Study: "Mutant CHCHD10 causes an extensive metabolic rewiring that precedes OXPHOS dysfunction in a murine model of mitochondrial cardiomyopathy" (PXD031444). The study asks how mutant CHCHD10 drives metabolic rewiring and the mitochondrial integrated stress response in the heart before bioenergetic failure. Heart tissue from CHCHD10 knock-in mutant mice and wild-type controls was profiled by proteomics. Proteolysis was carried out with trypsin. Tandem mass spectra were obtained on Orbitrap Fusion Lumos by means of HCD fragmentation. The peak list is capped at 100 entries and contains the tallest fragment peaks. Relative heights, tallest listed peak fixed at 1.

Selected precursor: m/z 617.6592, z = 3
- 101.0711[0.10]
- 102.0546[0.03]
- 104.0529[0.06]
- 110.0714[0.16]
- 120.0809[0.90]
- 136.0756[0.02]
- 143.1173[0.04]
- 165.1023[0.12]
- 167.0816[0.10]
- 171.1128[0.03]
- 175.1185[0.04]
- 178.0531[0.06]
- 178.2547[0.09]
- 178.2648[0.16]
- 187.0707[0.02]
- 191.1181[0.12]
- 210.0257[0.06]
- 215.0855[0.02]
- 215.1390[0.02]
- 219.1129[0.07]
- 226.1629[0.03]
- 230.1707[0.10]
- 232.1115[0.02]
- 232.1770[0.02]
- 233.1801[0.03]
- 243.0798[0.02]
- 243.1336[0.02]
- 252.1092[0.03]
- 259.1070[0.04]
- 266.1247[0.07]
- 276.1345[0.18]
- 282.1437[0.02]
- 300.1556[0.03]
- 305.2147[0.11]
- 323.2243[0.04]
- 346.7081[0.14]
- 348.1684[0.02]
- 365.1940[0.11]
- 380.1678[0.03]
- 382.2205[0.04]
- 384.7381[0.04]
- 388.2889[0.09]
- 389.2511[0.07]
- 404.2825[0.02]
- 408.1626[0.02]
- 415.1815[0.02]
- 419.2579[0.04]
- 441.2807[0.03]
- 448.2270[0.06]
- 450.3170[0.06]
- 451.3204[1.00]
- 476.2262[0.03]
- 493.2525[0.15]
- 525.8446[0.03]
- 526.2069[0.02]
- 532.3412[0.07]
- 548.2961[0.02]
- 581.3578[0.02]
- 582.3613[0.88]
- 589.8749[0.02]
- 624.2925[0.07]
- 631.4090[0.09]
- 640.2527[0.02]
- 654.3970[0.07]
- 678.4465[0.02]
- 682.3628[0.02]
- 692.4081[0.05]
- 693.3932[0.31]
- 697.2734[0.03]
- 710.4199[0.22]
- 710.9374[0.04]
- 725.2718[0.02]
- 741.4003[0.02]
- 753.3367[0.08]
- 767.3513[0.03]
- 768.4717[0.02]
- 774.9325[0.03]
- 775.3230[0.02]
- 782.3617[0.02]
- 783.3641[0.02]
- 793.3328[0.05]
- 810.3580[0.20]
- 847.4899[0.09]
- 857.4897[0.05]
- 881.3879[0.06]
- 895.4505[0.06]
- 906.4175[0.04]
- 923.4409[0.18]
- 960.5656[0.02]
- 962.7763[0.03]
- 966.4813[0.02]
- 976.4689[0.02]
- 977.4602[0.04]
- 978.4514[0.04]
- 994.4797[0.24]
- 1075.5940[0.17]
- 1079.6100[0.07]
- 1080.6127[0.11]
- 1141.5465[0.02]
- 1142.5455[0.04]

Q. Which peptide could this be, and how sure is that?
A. LNHQMEGLAFQMK(+304.21) (99%)

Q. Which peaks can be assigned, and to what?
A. 101.0711 [immonium Q], 102.0546 [immonium E], 104.0529 [immonium M], 110.0714 [immonium H], 120.0809 [immonium F], 143.1173 [int. GL-CO], 171.1128 [int. GL], 187.0707 [int. EG], 191.1181 [int. AF-CO], 219.1129 [int. AF], 226.1629 [y1^2], 252.1092 [int. NH], 266.1247 [int. HQ], 276.1345 [int. FQ], 282.1437 [int. EGL-H2O], 300.1556 [int. EGL], 305.2147 [whole tag], 348.1684 [b3-NH3], 365.1940 [b3], 380.1678 [int. NHQ], 451.3204 [y1], 476.2262 [b4-NH3], 493.2525 [b4], 526.2069 [int. HQME], 582.3613 [y2], 624.2925 [b5], 692.4081 [y3-H2O], 693.3932 [y3-NH3], 710.4199 [y3], 753.3367 [b6], 782.3617 [a7], 793.3328 [b7-NH3], 810.3580 [b7], 857.4897 [y4], 895.4505 [a8], 906.4175 [b8-NH3], 923.4409 [b8], 966.4813 [a9], 976.4689 [b9-H2O], 977.4602 [b9-NH3], 994.4797 [b9], 1141.5465 [b10]